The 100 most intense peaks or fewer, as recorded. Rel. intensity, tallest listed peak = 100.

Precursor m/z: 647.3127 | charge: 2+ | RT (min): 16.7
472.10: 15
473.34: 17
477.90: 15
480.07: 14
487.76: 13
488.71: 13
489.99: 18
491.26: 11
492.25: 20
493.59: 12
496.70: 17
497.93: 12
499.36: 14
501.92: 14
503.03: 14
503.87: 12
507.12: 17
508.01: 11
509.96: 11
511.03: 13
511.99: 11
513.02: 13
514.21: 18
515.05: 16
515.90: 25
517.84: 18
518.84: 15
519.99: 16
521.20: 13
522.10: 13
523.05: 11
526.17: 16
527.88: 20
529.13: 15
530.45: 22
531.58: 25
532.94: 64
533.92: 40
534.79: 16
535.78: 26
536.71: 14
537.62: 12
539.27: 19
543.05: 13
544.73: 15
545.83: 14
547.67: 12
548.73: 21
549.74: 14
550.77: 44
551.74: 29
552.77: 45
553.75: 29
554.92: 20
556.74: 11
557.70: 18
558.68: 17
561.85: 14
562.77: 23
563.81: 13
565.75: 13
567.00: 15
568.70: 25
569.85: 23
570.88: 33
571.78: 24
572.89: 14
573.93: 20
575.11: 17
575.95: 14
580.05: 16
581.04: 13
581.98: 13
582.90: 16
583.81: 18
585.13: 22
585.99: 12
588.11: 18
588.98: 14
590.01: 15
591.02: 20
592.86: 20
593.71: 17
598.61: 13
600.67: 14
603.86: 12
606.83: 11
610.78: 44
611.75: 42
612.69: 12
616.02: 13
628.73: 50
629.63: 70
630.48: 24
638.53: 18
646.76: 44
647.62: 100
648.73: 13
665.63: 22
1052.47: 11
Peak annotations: none
Sequence: no confident match

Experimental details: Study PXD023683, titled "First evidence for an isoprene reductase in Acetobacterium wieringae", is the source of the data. Recorded for this sample: organism: enrichment culture (Acetobacterium wieringae and Comamonas sp.); material: cells; medium: H2/bicarbonate minimal medium; treatment: no isoprene; time: 10 days. enzyme=trypsin. For these measurements the instrument was Orbitrap Fusion Lumos and fragmentation was done by HCD. Fragment tolerance: 0.5 m/z.